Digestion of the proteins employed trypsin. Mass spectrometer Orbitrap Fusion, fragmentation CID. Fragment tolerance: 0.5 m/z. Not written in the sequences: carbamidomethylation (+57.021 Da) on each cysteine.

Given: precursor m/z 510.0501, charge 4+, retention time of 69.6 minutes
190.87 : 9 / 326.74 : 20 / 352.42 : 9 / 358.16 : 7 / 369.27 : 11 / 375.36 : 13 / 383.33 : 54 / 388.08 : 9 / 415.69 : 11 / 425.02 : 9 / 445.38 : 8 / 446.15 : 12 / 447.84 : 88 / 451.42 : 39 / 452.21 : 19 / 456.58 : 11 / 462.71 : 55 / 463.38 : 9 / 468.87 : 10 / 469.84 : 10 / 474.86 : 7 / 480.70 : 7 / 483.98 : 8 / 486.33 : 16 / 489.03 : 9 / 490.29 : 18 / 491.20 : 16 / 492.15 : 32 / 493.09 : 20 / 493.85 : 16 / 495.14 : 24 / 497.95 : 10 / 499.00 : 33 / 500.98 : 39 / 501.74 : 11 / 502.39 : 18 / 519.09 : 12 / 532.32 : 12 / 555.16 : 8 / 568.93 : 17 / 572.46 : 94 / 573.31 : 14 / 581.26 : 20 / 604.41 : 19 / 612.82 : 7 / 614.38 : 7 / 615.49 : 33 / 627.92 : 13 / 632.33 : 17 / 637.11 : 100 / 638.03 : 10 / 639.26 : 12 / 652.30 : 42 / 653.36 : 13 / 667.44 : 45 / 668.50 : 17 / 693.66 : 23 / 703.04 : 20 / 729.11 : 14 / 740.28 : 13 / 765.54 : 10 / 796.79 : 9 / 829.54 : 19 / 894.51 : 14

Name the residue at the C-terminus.
Arginine, R.

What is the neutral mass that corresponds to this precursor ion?
2036.171 Da, obtained as 4 × (m/z − 1.00728).

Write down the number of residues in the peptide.
Length: 18 residues.

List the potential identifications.
DRLPVALELEADRLASLR - 99%

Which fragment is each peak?
375.36 -> y3, 446.15 -> y4, 451.42 -> y8++, 572.46 -> y10++, 637.11 -> y11++, 693.66 -> y12++, 462.71 -> y12+++, 729.11 -> y13++, 581.26 -> b5, 652.30 -> b6, 326.74 -> b6++, 765.54 -> b7, 383.33 -> b7++, 894.51 -> b8, 447.84 -> b8++, 568.93 -> b10++, 604.41 -> b11++, 740.28 -> b13++, 796.79 -> b14++, 555.16 -> b15+++, 653.36 -> b6 iso1

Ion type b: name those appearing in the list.
b5, b6, b7, b8, b10, b11, b13, b14 and b15.

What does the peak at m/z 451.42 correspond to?
mz=451.42; ion=y8++; description=the last 8 residues (ADRLASLR), charge 2+